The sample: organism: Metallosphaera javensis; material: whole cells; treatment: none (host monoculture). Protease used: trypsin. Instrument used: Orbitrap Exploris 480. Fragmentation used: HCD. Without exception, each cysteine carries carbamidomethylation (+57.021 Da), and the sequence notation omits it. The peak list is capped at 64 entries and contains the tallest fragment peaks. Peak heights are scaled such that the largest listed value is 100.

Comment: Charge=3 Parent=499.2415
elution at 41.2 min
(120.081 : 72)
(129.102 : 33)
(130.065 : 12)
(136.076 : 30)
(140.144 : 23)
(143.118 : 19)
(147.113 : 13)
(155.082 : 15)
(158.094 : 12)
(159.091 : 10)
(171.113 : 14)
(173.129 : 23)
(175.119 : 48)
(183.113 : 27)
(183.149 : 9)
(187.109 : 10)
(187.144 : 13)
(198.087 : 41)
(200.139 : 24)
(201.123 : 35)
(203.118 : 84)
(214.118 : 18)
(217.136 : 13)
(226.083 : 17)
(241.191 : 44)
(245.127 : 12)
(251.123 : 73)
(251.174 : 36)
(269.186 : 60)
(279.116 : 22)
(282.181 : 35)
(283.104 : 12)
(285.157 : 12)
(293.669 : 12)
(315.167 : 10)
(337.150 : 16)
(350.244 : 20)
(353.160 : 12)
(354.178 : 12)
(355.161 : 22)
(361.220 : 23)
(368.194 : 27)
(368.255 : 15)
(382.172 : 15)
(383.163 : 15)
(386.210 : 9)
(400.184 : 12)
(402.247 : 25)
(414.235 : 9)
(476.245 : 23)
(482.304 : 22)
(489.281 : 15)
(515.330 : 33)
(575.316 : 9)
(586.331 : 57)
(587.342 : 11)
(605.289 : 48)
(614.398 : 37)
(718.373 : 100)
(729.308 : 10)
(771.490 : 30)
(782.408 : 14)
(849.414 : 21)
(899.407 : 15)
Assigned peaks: 175.119 y1+ +R, 489.281 y4+ +NIS, 586.331 y5+ +P, 293.669 y5++, 158.094 y1-NH3+, 245.127 y2-NH3+, 285.157 y5-NH3++, 159.091 W immonium
Best match: M(+15.99)DNHPWLPNISR
Assignment confidence: 90%
Modified residues: oxidation on M1
Calculated monoisotopic mass: 1494.7038 Da
Intensity explained: 11%
Cleavages seen: 3 of 11
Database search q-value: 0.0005
Precursor neutral mass: 1494.703 Da
Order taken from the database: M1-L7, N9-S11